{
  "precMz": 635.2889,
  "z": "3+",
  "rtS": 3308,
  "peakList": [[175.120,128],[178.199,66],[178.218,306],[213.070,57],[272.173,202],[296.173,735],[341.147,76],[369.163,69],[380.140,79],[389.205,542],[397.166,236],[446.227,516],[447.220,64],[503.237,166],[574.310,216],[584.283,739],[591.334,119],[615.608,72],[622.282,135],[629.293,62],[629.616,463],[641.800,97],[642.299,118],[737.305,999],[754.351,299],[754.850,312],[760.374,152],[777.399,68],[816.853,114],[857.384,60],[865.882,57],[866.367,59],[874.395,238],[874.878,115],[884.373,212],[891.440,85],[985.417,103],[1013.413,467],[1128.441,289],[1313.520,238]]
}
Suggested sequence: C[Pyro-carbamidomethyl]PRPQDFENGEYRPR
Posterior probability: 0.70
Measured neutral mass: 1902.845 Da
Assigned peaks: b6+ 737.305, y9++ 584.283, y4++ 296.173, y6++ 389.205, y7++ 446.227, b8+ 1013.413, precursor-NH3+++ 629.616, y12++ M+1 754.850, y12++ 754.351, b11+ 1313.520, b3+ 397.166, y4-NH3+ 574.310, b7+ 884.373, y2+ 272.173, y12+++ 503.237, y6-NH3+ 760.374, b5+ 622.282, y1+ 175.120, y4+ 591.334, y10++ M+1 642.299, b13++ 816.853, a8+ 985.417, y10++ 641.800, y7+ 891.440, b3-NH3+ 380.140, internal PQD 341.147, b6++ 369.163, y6+ 777.399, precursor-H2O+++ 629.293, b7-H2O+ 866.367, a2+ 213.070

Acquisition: The sample is from Macaca mulatta. The sample: material: depleted plasma; health: cortical injury of primary motor cortex; time: 14 days after injury (before second infusion). The peptides come from proteins digested with trypsin. The spectra come from Orbitrap Fusion Lumos, and fragmentation was by HCD.